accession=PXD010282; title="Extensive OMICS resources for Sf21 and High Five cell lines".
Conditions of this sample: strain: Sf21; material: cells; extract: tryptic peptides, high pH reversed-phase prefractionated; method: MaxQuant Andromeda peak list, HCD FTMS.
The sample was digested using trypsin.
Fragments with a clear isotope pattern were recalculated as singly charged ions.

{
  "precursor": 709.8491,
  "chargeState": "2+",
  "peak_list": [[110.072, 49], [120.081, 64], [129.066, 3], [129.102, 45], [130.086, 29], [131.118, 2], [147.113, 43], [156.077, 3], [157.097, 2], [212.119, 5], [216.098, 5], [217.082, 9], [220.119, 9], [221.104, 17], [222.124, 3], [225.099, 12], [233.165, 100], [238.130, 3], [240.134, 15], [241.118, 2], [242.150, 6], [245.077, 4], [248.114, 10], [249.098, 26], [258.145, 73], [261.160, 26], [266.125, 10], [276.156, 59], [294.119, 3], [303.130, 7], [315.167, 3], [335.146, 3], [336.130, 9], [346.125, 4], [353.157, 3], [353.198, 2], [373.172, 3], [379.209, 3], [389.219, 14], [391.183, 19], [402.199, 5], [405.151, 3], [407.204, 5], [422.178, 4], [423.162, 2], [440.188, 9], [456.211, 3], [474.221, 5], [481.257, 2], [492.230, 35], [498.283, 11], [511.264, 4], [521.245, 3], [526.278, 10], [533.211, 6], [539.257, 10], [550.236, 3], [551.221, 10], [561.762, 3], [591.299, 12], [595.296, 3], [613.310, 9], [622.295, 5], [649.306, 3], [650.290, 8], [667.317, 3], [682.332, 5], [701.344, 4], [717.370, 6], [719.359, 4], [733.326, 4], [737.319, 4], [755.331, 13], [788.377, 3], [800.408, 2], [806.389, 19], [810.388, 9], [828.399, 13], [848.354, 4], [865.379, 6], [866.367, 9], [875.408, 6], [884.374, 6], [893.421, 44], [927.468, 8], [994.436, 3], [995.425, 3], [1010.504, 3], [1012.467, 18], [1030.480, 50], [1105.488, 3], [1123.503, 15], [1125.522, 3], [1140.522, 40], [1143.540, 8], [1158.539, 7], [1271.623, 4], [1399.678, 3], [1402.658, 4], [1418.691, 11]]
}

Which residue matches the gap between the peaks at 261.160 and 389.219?
Gap 128.059: glutamine (Q), residue mass 128.059.

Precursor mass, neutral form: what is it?
Subtract 1.00728 from the m/z and multiply the result by 2: 1417.684 Da.

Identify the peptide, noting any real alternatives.
FIQHSSQVTDEK
Est. probability: 99%
Lower-ranked matches: none in contention

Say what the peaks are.
imm H 110.072; imm F 120.081; y1-H2O 129.102; y1-NH3 130.086; y1 147.113; int. SQ 216.098; int. TD 217.082; int. HS 225.099; a2 233.165; int. QH-CO 238.130; int. IQ 242.150; int. DE 245.077; y2-H2O 258.145; b2 261.160; int. QH 266.125; y2 276.156; int. SSQ 303.130; int. SQV 315.167; int. QHS-H2O 335.146; int. TDE 346.125; int. QHS 353.157; y3-H2O 373.172; int. IQH 379.209; b3 389.219; y3 391.183; int. SSQV 402.199; int. QHSS 440.188; y4-H2O 474.221; y4 492.230; a4 498.283; b4 526.278; y5 591.299; b5-H2O 595.296; b5 613.310; b6-H2O 682.332; y6 719.359; y7-H2O 788.377; a7 800.408; y7 806.389; b7-H2O 810.388; b7 828.399; y8-H2O 875.408; y8 893.421; b8 927.468; b9-H2O 1010.504; y9-H2O 1012.467; y9 1030.480; b10-H2O 1125.522; y10-H2O 1140.522; b10 1143.540; y10 1158.539; y11 1271.623; precursor 1418.691

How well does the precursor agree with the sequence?
theoretical_mz=709.8492; error=-0.1 ppm.

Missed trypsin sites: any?
Missed cleavages: none.

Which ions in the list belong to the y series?
y1, y2, y3, y4, y5, y6, y7, y8, y9, y10 and y11.

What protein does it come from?
HEAT repeat-containing protein 1 (LOC118273315, A0A9R0DAE5, Spodoptera frugiperda), residues 1473 to 1484; the same sequence is also encoded elsewhere (other genes: 1).